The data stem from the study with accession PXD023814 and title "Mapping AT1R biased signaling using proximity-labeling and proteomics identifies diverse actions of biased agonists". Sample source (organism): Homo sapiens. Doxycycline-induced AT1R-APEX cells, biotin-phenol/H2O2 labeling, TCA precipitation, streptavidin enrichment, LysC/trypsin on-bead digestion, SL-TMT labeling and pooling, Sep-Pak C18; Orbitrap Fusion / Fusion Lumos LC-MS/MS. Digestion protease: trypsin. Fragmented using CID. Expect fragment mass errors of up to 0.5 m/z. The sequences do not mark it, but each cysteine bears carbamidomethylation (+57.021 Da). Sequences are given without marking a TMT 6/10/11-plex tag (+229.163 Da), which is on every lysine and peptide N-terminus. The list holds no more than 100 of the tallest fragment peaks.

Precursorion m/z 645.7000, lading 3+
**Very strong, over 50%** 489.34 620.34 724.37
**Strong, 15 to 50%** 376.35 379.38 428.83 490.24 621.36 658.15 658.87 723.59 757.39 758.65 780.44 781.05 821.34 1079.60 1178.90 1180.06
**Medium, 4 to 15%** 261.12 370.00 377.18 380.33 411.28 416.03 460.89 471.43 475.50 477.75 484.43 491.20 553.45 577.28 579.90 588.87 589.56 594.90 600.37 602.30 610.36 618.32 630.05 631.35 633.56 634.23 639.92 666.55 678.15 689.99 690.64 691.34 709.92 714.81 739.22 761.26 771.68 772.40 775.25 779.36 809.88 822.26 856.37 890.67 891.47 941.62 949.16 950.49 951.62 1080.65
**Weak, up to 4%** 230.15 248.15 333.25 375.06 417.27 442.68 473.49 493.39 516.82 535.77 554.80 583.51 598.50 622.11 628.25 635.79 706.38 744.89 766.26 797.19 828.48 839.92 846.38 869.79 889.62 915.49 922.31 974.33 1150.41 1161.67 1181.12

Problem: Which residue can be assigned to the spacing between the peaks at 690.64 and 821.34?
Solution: That is a gap of 130.70, so it matches methionine (M) (residue mass 131.04).

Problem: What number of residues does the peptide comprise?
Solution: The peptide is 12 residues long.

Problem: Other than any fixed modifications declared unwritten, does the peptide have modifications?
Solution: Negative.

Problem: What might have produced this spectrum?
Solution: SLFLMEEVHMIK - very strong, 99%

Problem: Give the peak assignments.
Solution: {"y1": 376.35, "y1 13C": 377.18, "y4++": 379.38, "b5++": 411.28, "y5++": 428.83, "y2": 489.34, "y2 13C": 490.24, "y6++": 493.39, "b3": 577.28, "y3": 620.34, "y3 13C": 621.36, "b9++": 658.15, "b4": 690.64, "b10-H2O++": 714.81, "b10++": 723.59, "y4": 757.39, "b11++": 780.44, "b5": 821.34, "b5 13C": 822.26, "b6": 950.49, "b7": 1079.60, "b7 13C": 1080.65}

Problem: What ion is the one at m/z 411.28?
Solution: mz=411.28; ion=b5++; description=the first 5 residues (SLFLM), charge 2+

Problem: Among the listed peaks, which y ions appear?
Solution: y1, y2, y3, y4, y5 and y6.

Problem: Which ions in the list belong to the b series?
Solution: b3, b4, b5, b6, b7, b9, b10 and b11.

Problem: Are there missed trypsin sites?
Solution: No.